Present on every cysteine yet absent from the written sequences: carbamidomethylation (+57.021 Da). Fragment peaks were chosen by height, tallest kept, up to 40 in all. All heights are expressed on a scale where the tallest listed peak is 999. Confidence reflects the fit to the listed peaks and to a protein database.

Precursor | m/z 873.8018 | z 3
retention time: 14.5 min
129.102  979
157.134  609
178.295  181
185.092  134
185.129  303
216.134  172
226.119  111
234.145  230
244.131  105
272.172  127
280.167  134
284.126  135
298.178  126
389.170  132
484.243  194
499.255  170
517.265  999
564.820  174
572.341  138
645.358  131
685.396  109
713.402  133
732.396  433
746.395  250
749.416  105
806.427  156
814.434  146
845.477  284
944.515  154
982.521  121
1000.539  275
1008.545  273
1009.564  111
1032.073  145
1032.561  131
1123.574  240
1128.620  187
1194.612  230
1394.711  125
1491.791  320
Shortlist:
* ALEDKKESVKPSLADYLSKPGESK 99%
PTMs: none; Cleavages seen: 15 of 23; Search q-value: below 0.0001; Order not shown by the fragments: A1-L2, E3-K5, S8-V9, S12-L13, P20-E22, S23-K24
Matched peaks: y1-H2O at 129.102, a2 at 157.134, internal PS at 185.092, b2 at 185.129, y2-H2O at 216.134, y2 at 234.145, internal DK at 244.131, internal PSL-H2O at 280.167, internal PGE at 284.126, internal PSL at 298.178, internal PSLAD at 484.243, y5-H2O at 499.255, y5 at 517.265, b10 2+ at 564.820, y6 at 645.358, b6 at 685.396, b13 2+ at 713.402, y7 at 732.396, y14 2+ at 746.395, b15 2+ at 806.427, b7 at 814.434, y8 at 845.477, b17 2+ at 944.515, b9-H2O at 982.521, b9 at 1000.539, y9 at 1008.545, y19 2+ at 1032.073, y10 at 1123.574, b10 at 1128.620, y11 at 1194.612, y13 at 1394.711, y14 at 1491.791

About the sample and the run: Taxonomy: Mus musculus. Conditions of this sample: material: chromatoid body from testis; genotype: Smg6 germ-cell conditional knockout (Ngn3-Cre); extract: DDX4 immunoprecipitation (chromatoid body isolation). Digestion: trypsin. Note that the data were acquired on LTQ Orbitrap Elite with HCD fragmentation.